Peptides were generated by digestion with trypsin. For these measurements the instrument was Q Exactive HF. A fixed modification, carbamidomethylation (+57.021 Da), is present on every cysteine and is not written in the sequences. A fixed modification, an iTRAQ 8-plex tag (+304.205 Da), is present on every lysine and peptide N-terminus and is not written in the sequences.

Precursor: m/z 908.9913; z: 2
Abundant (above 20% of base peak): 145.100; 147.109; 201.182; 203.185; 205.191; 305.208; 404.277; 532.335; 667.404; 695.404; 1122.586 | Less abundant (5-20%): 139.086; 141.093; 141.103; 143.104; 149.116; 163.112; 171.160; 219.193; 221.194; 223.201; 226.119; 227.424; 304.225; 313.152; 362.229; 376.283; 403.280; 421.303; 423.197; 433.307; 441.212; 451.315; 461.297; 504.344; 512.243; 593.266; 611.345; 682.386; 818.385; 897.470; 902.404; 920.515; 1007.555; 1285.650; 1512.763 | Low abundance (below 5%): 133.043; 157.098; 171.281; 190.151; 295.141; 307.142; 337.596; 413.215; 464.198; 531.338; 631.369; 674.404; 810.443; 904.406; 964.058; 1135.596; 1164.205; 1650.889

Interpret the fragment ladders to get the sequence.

The precursor ion (m/z 908.9913, charge 2+) has a neutral mass of 1815.968 Da.

Series: y; read from: C-terminus; start: water plus a proton (19.018):
y1 451.315: +432.297 = K(+304.21)
y2 611.345: +160.030 = C(+57.02)
y3 682.386: +71.041 = A
y4 810.443: +128.057 = Q
y5 897.470: +87.027 = S
y7 1122.586: +225.116 = a gap, perhaps P + Q
y8 1285.650: +163.064 = Y
Subtracting the last y ion from MH+: 531.33 = a gap, perhaps A + R, or L/I + N, or Q + V, after taking off the terminal +304.21

Reading from the N-terminal end, the b series starts at a proton (1.007):
b1 404.277: +403.270 = V with the terminal +304.21
b2 532.335: +128.058 = Q
b3 695.404: +163.069 = Y
b5 920.515: +225.111 = a gap, perhaps P + Q
b6 1007.555: +87.040 = S
b7 1135.596: +128.041 = Q
The last b ion falls 663.37 short of MH+ minus water, which corresponds to a gap that this step does not resolve

From these steps alone: VQY[225.111]SQACK.

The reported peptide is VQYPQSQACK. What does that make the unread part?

PQ weighs 225.111, for the gap of 225.111.
The peptide's calculated mass is 1815.976 Da.

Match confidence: 0.99
Assignments:
451.315,y1
611.345,y2
682.386,y3
810.443,y4
897.470,y5
1122.586,y7
1285.650,y8
404.277,b1
532.335,b2
695.404,b3
920.515,b5
1007.555,b6
1135.596,b7
433.307,y1-18
376.283,a1
504.344,a2
667.404,a3
226.119,int. PQ
295.141,int. PQS-18
313.152,int. PQS
441.212,int. PQSQ
512.243,int. PQSQA
133.043,immonium C(cam)